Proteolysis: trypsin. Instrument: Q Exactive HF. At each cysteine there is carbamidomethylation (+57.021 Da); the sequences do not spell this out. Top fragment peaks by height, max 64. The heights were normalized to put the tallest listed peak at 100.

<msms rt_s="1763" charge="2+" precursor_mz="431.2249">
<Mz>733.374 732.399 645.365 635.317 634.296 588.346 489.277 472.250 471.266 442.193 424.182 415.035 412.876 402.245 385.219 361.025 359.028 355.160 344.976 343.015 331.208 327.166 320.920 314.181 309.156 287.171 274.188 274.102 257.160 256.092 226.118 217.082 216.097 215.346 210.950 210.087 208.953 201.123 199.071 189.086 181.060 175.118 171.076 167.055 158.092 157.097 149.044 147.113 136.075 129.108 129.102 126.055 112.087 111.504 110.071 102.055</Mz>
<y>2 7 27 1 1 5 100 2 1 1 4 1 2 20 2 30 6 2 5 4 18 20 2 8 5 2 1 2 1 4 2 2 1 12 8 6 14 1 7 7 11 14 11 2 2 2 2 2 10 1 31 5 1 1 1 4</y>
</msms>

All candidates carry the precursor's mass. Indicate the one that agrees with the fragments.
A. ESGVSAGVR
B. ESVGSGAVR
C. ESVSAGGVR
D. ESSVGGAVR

It is A, ESGVSAGVR. Compare the matched b and y ions: 10 for A, 7 for B, 6 for C and 6 for D.

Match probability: 99%
Interpreted peaks:
175.118: y1
274.188: y2
331.208: y3
402.245: y4
489.277: y5
588.346: y6
645.365: y7
732.399: y8
217.082: b2
274.102: b3
158.092: y1-NH3
257.160: y2-NH3
314.181: y3-NH3
385.219: y4-NH3
471.266: y5-H2O
472.250: y5-NH3
199.071: b2-H2O
256.092: b3-H2O
355.160: b4-H2O
442.193: b5-H2O
102.055: a1
189.086: a2
129.102: internal GV-CO
157.097: internal GV
216.097: internal SAG
112.087: imm(R-NH3)